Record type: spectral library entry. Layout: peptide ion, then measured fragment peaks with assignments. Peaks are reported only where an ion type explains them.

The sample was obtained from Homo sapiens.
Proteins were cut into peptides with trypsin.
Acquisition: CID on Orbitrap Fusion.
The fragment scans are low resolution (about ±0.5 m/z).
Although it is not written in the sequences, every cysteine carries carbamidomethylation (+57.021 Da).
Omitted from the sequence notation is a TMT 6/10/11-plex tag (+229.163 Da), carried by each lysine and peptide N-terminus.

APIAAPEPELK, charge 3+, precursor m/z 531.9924
-----
358.35=9003 [y4^2+ or y1-H2O]
376.25=2099 [y1]
440.53=1041 [b7^2+]
471.36=9999 [y6^2+ or y2-H2O]
489.32=1131 [y2]
490.33=310 [y2 13C]
506.95=689 [y7^2+]
511.38=408 [b3]
582.28=660 [b4]
609.75=998 [b10^2+]
618.39=586 [y3]
653.58=9589 [b5]
715.37=2846 [y4]
716.42=629 [y4 13C]
879.31=2673 [b7]
880.20=715 [b7 13C]
-----
Reliability: 0.99

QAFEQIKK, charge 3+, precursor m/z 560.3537
-----
330.35=803 [a1]
358.35=2379 [b1]
359.27=370 [b1 13C]
367.44=803 [y2^2+]
376.43=3122 [y1]
424.10=1269 [y3^2+]
429.36=1799 [b2]
488.17=4741 [y4^2+]
552.52=818 [y5^2+]
576.41=1325 [b3]
577.47=347 [b3 13C]
626.07=2622 [y6^2+]
661.64=9999 [y7^2+]
705.30=4262 [b4]
833.62=1057 [b5]
-----
Reliability: 0.99

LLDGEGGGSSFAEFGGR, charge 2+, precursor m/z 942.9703
-----
343.24=821 [b1]
436.27=896 [y4]
456.34=1047 [b2]
571.38=7294 [b3]
572.34=599 [b3 13C]
739.17=607 [b5-H2O]
757.21=1866 [b5]
871.19=1493 [b7]
933.95=1860 [precursor-H2O^2+]
1015.12=802 [b9]
1128.08=2502 [y12]
1129.05=1032 [y12 13C]
1249.33=634 [b11]
1314.31=9999 [y14]
1315.31=3252 [y14 13C]
1320.43=605 [b12]
1429.43=1369 [y15]
1430.41=583 [y15 13C]
1449.70=1311 [b13]
1542.73=1540 [y16]
-----
Reliability: 0.99

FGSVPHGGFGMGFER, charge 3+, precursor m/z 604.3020
-----
427.87=3672 [b6^2+]
456.27=1986 [b7^2+]
484.93=2175 [b8^2+]
503.20=1106 [b3-H2O]
508.31=2030 [y4]
521.23=2135 [b3]
547.75=1510 [y10^2+]
558.39=1827 [b9^2+]
587.16=4233 [b10^2+]
596.24=1705 [y11^2+]
598.22=1180 [precursor-H2O^3+]
620.25=9999 [b4]
621.39=2335 [b4 13C]
639.20=672 [y5]
680.94=1337 [b12^2+]
696.25=2372 [y6]
697.30=572 [y6 13C]
717.37=598 [b5]
754.56=652 [b13^2+]
818.84=1814 [b14^2+]
843.17=899 [y7]
957.13=6362 [y9]
958.33=2149 [y9 13C]
-----
Reliability: 0.99